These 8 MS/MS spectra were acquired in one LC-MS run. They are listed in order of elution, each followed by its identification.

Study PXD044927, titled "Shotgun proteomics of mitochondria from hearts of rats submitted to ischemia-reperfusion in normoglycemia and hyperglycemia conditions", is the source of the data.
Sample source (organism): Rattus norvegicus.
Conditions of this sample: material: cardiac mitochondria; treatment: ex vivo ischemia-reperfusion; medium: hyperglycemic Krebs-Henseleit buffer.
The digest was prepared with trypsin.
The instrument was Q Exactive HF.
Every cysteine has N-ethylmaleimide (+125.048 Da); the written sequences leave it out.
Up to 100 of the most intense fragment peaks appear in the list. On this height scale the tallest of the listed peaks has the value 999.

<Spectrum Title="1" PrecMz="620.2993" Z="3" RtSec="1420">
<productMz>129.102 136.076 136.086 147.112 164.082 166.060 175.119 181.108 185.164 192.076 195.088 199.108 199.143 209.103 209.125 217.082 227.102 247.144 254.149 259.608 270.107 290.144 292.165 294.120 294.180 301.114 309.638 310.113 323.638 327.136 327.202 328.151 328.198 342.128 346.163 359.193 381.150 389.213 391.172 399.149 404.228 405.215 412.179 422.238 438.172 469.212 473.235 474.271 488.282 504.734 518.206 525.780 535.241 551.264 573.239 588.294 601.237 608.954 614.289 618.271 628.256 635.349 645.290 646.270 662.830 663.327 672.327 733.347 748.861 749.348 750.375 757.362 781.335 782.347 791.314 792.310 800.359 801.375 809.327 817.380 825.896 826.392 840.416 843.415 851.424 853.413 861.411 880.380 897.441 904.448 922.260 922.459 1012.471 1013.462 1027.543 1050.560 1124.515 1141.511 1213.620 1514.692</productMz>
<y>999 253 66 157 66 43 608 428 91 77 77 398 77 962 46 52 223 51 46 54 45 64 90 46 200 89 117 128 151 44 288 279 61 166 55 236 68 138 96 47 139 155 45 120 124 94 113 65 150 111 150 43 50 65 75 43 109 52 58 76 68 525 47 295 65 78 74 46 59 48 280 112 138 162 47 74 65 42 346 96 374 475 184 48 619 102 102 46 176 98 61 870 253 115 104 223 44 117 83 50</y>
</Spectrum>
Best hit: HAHGDQYKATDFVVDR
Estimated confidence: 99%
Close rivals: none close
Marked peaks: 136.08 immonium Y, 175.12 y1, 181.11 a2, 195.09 internal-HG, 199.14 internal-VV, 209.10 b2, 217.08 internal-TD, 247.14 internal-FV, 259.61 b5 2+, 290.14 y2, 292.17 internal-YK, 301.11 internal-GDQ, 310.11 internal-HGD, 323.64 b6 2+, 328.15 b3-H2O, 346.16 b3, 381.15 internal-AHGD, 389.21 y3, 438.17 internal-HGDQ, 469.21 b8 2+, 488.28 y4, 504.73 b9 2+, 518.21 b5, 525.78 y9 2+, 614.29 prec-H2O 3+, 618.27 a6, 628.26 b6-H2O, 635.35 y5, 646.27 b6, 662.83 y11-NH3 2+, 663.33 y11-NH3 2+ 13C, 733.35 y6-NH3, 748.86 y13-NH3 2+, 750.38 y6, 757.36 y13 2+, 781.34 a7, 791.31 b7-H2O, 792.31 b7-NH3, 809.33 b7, 817.38 y14-NH3 2+, 825.90 y14 2+, 826.39 y14 2+ 13C, 851.42 y7, 861.41 y15 2+, 904.45 y8-H2O, 922.46 y8, 1050.56 y9, 1213.62 y10

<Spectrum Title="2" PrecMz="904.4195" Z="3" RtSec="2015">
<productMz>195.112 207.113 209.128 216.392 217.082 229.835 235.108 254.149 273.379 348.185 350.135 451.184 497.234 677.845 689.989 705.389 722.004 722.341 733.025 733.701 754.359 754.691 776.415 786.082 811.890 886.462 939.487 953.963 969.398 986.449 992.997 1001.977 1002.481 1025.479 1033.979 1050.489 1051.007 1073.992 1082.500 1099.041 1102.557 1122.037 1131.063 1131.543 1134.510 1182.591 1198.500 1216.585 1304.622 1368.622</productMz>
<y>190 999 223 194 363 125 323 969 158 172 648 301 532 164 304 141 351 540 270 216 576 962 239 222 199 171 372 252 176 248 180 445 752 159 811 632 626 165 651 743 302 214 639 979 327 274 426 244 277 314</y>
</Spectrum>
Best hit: SFDTPPPPM(ox)DEKHNYYASISKDR
Estimated confidence: 90%
Close rivals: none close
Marked peaks: 207.11 a2, 235.11 b2, 350.14 b3, 451.18 b4, 705.39 y6, 776.42 y7, 939.49 y8, 1001.98 y17-CH4SO 2+, 1002.48 y17-CH4SO 2+ 13C, 1025.48 y17-NH3 2+, 1033.98 y17 2+, 1073.99 y18-NH3 2+, 1082.50 y18 2+, 1102.56 y9, 1122.04 y19-H2O 2+, 1216.59 y10

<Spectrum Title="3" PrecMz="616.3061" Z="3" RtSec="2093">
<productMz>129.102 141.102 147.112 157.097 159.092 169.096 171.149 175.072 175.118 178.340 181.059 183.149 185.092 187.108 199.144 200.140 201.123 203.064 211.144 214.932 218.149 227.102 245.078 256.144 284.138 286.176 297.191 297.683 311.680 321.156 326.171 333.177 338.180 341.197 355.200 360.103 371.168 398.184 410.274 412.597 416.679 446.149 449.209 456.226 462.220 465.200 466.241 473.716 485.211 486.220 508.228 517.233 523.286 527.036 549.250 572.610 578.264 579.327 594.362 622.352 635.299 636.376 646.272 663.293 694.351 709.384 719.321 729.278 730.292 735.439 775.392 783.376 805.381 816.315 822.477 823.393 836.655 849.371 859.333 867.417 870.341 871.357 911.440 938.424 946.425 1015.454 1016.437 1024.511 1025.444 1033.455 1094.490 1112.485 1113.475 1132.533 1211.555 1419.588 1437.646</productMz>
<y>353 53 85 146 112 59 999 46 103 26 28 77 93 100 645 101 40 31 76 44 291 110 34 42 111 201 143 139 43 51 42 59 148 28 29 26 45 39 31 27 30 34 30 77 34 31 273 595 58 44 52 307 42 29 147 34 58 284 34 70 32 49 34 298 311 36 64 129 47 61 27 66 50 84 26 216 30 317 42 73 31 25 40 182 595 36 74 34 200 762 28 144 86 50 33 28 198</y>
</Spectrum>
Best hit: LPAKPEVSSDEDIQYR
Estimated confidence: 90%
Close rivals: none close
Marked peaks: 175.12 y1, 183.15 a2, 211.14 b2, 297.19 internal-PAK, 321.16 y2-NH3, 326.17 internal-PEV, 338.18 y2, 355.20 internal-KPE, 360.10 internal-DED, 410.27 b4, 449.21 y3-NH3, 466.24 y3, 486.22 internal-EDIQ, 523.29 internal-PAKPE, 579.33 y4, 622.35 internal-PAKPEV, 636.38 b6, 694.35 y5, 719.32 y12 2+, 735.44 b7, 783.38 y13 2+, 805.38 y6-H2O, 822.48 b8, 823.39 y6, 867.42 y15 2+, 938.42 y7, 1024.51 b10, 1025.44 y8, 1094.49 y9-H2O, 1112.49 y9, 1211.56 y10, 1437.65 y12

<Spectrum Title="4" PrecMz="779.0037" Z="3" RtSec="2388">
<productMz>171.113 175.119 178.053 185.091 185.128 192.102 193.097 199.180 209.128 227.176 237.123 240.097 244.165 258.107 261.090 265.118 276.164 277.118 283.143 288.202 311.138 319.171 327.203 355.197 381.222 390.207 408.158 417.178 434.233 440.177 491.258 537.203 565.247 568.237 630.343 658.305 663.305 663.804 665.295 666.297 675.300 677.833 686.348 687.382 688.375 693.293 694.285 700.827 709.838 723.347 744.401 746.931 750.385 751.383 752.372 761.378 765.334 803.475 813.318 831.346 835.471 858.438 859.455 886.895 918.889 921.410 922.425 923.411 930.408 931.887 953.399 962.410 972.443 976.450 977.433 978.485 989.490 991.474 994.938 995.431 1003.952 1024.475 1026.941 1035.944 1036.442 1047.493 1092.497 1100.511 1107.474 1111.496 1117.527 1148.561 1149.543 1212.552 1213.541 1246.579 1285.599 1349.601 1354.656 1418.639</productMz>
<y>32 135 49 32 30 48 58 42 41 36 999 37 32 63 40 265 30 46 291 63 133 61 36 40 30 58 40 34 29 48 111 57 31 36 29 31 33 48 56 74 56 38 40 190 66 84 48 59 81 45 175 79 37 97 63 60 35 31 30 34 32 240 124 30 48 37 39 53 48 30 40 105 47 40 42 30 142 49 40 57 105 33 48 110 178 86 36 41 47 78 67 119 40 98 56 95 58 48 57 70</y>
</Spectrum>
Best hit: TYFSCTSAHTSTGDGTAM(ox)VTR
Estimated confidence: 99%
Close rivals: none close
Marked peaks: 175.12 y1, 237.12 a2, 265.12 b2, 276.16 y2, 666.30 y13-H2O 2+, 675.30 y13 2+, 751.38 y7, 886.90 y17-CH4SO 2+, 918.89 y17 2+, 923.41 y9, 930.41 y18-CH4SO 2+, 953.40 y18-H2O 2+, 962.41 y18 2+, 1024.48 y10, 1026.94 y19-H2O 2+, 1035.94 y19 2+, 1036.44 y19 2+ 13C, 1111.50 y11, 1212.55 y12, 1349.60 y13

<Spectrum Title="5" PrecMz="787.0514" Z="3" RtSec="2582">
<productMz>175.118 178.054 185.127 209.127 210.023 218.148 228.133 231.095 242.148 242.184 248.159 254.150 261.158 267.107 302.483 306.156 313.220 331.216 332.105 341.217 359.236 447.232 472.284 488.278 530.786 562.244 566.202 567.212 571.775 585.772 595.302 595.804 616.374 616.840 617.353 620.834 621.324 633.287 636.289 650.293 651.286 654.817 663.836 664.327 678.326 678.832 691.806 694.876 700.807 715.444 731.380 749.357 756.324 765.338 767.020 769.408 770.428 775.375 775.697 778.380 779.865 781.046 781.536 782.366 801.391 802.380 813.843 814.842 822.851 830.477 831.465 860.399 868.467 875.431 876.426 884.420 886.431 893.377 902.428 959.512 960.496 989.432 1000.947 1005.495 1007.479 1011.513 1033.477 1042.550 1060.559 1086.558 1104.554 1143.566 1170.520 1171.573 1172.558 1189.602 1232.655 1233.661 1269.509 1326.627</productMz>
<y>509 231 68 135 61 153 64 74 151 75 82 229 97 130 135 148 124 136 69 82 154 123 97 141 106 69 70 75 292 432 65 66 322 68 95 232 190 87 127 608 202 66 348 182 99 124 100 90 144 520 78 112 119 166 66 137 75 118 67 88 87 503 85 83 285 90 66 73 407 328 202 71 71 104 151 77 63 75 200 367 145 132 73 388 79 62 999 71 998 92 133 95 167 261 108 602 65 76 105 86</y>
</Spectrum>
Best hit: LGLMRDDTMHETEDVKEAIR
Estimated confidence: 99%
Close rivals: none close
Marked peaks: 175.12 y1, 185.13 internal-AI, 231.10 internal-ET, 267.11 internal-HE, 332.11 internal-DDT, 359.24 y3, 488.28 y4, 530.79 y9 2+, 585.77 b10 2+, 595.30 y10 2+, 595.80 y10 2+ 13C, 616.37 y5, 650.29 b11 2+, 663.84 y11 2+, 691.81 b12-H2O 2+, 700.81 b12 2+, 715.44 y6, 749.36 y19 3+, 756.32 b13-H2O 2+, 765.34 b13 2+, 779.87 y13 2+, 781.05 prec-H2O 3+, 801.39 b7, 813.84 b14-H2O 2+, 822.85 b14 2+, 830.48 y7, 884.42 b8-H2O, 902.43 b8, 959.51 y8, 1000.95 b17 2+, 1033.48 b9, 1042.55 y9-H2O, 1060.56 y9, 1170.52 b10, 1171.57 y10-H2O, 1172.56 y10-NH3, 1189.60 y10

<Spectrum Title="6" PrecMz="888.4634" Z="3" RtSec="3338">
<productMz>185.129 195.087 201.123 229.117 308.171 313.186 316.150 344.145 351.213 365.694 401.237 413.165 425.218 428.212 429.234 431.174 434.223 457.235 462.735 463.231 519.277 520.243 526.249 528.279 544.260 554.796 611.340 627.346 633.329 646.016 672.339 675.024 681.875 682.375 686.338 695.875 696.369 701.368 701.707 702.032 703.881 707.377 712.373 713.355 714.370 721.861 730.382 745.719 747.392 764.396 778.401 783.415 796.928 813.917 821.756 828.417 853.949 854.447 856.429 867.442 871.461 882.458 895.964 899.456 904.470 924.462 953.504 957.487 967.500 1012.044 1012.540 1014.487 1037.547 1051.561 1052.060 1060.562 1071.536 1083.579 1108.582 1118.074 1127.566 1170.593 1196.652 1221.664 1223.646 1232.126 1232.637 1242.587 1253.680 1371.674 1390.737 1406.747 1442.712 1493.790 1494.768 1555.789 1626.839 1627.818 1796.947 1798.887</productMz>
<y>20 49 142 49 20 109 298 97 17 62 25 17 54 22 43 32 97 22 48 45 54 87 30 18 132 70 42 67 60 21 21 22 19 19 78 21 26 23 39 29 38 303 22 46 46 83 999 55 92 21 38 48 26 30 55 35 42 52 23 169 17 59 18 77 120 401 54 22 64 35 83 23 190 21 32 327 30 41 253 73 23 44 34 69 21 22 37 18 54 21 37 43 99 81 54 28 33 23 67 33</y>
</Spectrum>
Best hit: SLDLDPSKTNVSGGAIALGHPLGGSGSR
Estimated confidence: 99%
Close rivals: none close
Marked peaks: 185.13 internal-AI, 195.09 internal-GH, 201.12 b2, 229.12 internal-LD, 308.17 internal-LGH, 313.19 internal-PSK, 316.15 b3, 344.15 internal-DLD, 365.69 y8 2+, 401.24 a4, 425.22 y9-H2O 2+, 428.21 internal-DPSK, 429.23 b4, 434.22 y9 2+, 462.74 y10 2+, 463.23 y5, 519.28 y11 2+, 520.24 y6, 526.25 b5-H2O, 528.28 internal-PSKTN, 544.26 b5, 554.80 y12 2+, 611.34 y13 2+, 627.35 internal-PSKTNV, 633.33 y7, 686.34 b14 2+, 703.88 y16 2+, 712.37 y8-H2O, 713.36 y8-NH3, 721.86 b15 2+, 730.38 y8, 747.39 y17 2+, 778.40 b16 2+, 783.42 y25 3+, 796.93 y18 2+, 813.92 b17 2+, 821.76 y26 3+, 853.95 y19 2+, 854.45 y19 2+ 13C, 867.44 y9, 882.46 prec-H2O 3+, 895.96 y20-NH3 2+, 904.47 y20 2+, 924.46 y10, 957.49 b9, 967.50 b20 2+, 1012.04 y22 2+, 1012.54 y22 2+ 13C, 1037.55 y11, 1051.56 y23-H2O 2+, 1052.06 y23-H2O 2+ 13C, 1060.56 y23 2+, 1071.54 b10, 1108.58 y12, 1118.07 y24 2+, 1170.59 b11, 1221.66 y13, 1232.13 y26 2+, 1232.64 y26 2+ 13C, 1371.67 b14, 1406.75 y16, 1442.71 b15, 1493.79 y17, 1555.79 b16, 1626.84 b17, 1796.95 b19

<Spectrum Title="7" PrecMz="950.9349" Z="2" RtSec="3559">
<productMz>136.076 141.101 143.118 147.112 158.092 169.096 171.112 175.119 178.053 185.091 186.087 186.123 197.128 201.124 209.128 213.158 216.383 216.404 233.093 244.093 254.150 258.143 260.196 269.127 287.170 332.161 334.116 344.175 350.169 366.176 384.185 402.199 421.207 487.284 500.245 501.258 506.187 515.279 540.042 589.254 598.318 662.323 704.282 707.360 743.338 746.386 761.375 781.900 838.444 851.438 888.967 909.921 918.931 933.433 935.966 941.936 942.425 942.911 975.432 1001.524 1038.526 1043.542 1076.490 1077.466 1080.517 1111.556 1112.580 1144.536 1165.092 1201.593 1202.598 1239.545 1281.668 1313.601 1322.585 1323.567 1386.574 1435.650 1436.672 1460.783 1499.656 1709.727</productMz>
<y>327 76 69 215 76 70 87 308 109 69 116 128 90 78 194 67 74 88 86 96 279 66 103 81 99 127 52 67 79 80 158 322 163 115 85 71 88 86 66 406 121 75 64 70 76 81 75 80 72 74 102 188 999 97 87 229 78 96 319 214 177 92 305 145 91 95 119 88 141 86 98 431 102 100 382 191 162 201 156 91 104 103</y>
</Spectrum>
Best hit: KGTDIM(ox)YTGTLDCWR
Estimated confidence: 99%
Close rivals: none close
Marked peaks: 136.08 immonium Y, 158.09 y1-NH3, 169.10 b2-NH3, 175.12 y1, 186.12 b2, 287.17 b3, 344.18 y2-NH3, 384.19 b4-H2O, 402.20 b4, 487.28 a5, 515.28 b5, 589.25 y3, 598.32 b6-CH4SO, 662.32 b6, 704.28 y4, 918.93 prec-CH4SO 2+, 941.94 prec-H2O 2+, 942.43 prec-NH3 2+, 975.43 y7, 1076.49 y8, 1239.55 y9, 1322.59 y10-CH4SO, 1386.57 y10, 1499.66 y11, 1709.73 b14-NH3

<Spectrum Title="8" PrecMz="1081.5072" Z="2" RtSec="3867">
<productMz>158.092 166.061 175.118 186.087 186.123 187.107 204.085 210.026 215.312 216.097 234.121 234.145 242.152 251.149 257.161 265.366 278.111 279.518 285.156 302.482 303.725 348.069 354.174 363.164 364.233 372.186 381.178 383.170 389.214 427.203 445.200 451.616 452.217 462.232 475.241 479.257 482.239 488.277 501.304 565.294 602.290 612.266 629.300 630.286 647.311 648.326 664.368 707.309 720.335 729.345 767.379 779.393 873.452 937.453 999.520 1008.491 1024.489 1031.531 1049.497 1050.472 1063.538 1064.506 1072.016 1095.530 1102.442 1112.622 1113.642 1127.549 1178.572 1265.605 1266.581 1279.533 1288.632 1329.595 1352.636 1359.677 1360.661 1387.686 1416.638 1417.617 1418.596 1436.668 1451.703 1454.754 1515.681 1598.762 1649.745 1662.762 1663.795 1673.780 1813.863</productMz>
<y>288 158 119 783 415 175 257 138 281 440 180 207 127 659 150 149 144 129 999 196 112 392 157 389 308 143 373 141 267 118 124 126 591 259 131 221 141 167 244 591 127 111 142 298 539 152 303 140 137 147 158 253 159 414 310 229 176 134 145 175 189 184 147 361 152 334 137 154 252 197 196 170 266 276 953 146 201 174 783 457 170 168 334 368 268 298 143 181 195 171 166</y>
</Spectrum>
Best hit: NAVSQFVSSM(ox)SASADVLAM(ox)SK
Estimated confidence: 99%
Close rivals: none close
Marked peaks: 158.09 a2, 186.09 b2, 234.15 y2, 257.16 a3, 285.16 b3, 354.17 b4-H2O, 363.16 y3-H2O, 372.19 b4, 381.18 y3, 452.22 y4, 462.23 internal-VSQF, 482.24 b5-H2O, 501.30 y5-CH4SO, 565.29 y5, 629.30 b6-H2O, 630.29 b6-NH3, 647.31 b6, 664.37 y6, 729.35 b7-NH3, 779.39 y7, 937.45 y9, 1008.49 y10, 1024.49 y20 2+, 1031.53 y11-CH4SO, 1050.47 b10-NH3, 1095.53 y11, 1178.57 y12-CH4SO, 1265.61 y13-CH4SO, 1329.60 y13, 1352.64 y14-CH4SO, 1416.64 y14, 1451.70 y15-CH4SO, 1515.68 y15, 1598.76 y16-CH4SO, 1662.76 y16, 1813.86 y18-CH4SO